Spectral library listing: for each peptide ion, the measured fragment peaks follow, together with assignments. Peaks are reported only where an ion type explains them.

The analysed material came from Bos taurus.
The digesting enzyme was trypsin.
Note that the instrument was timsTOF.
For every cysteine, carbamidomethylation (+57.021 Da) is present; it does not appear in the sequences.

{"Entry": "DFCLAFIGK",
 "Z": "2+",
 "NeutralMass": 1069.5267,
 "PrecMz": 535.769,
 "mzs": [235.106, 245.089, 317.219, 332.194, 404.719, 423.134, 464.281, 648.409, 808.435],
 "intensities": [0.53, 0.69, 0.53, 0.30, 0.74, 0.61, 0.78, 1.00, 0.51],
 "ann": ["a(2)", "b(2)-H2O", "y(3)", "int(LAF)", "y(7)++", "b(3)", "y(4)", "y(6)", "y(7)"]}
Posterior probability: 98%

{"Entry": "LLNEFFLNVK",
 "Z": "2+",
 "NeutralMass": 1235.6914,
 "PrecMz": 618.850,
 "mzs": [227.176, 228.134, 246.182, 360.221, 391.157, 453.237, 473.309, 562.308, 767.442, 896.480, 993.491, 1010.524, 1123.597],
 "intensities": [0.07, 0.11, 0.07, 0.10, 0.14, 0.06, 0.43, 0.08, 0.59, 0.56, 0.10, 1.00, 0.24],
 "ann": ["b(2)", "int(LN)", "y(2)", "y(3)", "int(NEF)", "b(4)-NH3", "y(4)", "y(9)++", "y(6)", "y(7)", "y(8)-NH3", "y(8)", "y(9)"]}
Posterior probability: 99%

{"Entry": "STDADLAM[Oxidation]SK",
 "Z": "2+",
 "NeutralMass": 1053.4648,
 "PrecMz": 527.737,
 "mzs": [286.098, 381.184, 415.183, 452.212, 475.712, 565.299, 616.329, 663.309, 674.295, 680.323, 751.361, 802.387, 866.382],
 "intensities": [0.13, 0.12, 0.12, 0.23, 0.11, 0.54, 0.13, 0.12, 0.12, 0.43, 1.00, 0.64, 0.88],
 "ann": ["b(3)-H2O", "y(3)", "int(DADL)", "y(4)", "y(9)-NH3++", "y(5)", "y(6)-CH4SO", "y(6)-NH3", "b(7)", "y(6)", "y(7)", "y(8)-CH4SO", "y(8)"]}
Posterior probability: 99%

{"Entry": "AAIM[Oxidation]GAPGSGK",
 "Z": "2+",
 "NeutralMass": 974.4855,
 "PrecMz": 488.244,
 "mzs": [228.170, 238.157, 256.159, 283.139, 291.167, 299.131, 313.149, 318.146, 339.202, 348.181, 352.159, 403.201, 427.226, 445.237, 452.729, 456.249, 460.211, 467.259, 516.270, 555.288, 573.294, 656.330, 702.317, 720.329, 833.420],
 "intensities": [0.04, 0.03, 0.04, 0.04, 0.04, 0.04, 0.02, 0.03, 0.03, 0.10, 0.07, 0.03, 0.13, 0.80, 0.05, 0.11, 0.05, 0.03, 0.03, 0.04, 0.67, 0.30, 0.03, 1.00, 0.07],
 "ann": ["a(3)", "b(3)-H2O", "b(3)", "int(GAPG)", "y(3)", "int(PGSG)", "int(APGS)", "int(IM[Oxidation]G)", "b(4)-CH4SO", "y(4)", "y(8)-NH3++", "b(4)", "y(5)-H2O", "y(5)", "y(10)++", "precursor-CH4SO++", "b(5)", "b(6)-CH4SO", "y(6)", "y(7)-H2O", "y(7)", "y(8)-CH4SO", "y(8)-H2O", "y(8)", "y(9)"]}
Posterior probability: 99%

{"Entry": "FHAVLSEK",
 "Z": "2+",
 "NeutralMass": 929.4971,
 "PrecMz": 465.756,
 "mzs": [258.143, 276.156, 285.135, 338.161, 356.171, 371.226, 383.213, 421.254, 427.242, 455.235, 458.263, 476.264, 540.323, 557.327, 568.320, 575.337, 628.359, 637.351, 646.374, 783.425],
 "intensities": [0.06, 0.06, 0.50, 0.13, 0.06, 0.10, 0.09, 0.16, 0.14, 0.09, 0.05, 0.20, 0.11, 0.08, 0.09, 0.38, 0.13, 0.06, 1.00, 0.20],
 "ann": ["y(2)-H2O", "y(2)", "b(2)", "b(3)-H2O", "b(3)", "int(AVLS)", "y(7)-H2O++", "int(HAVL)", "a(4)", "b(4)", "y(4)-H2O", "y(4)", "a(5)", "y(5)-H2O", "b(5)", "y(5)", "y(6)-H2O", "b(6)-H2O", "y(6)", "y(7)"]}
Posterior probability: 99%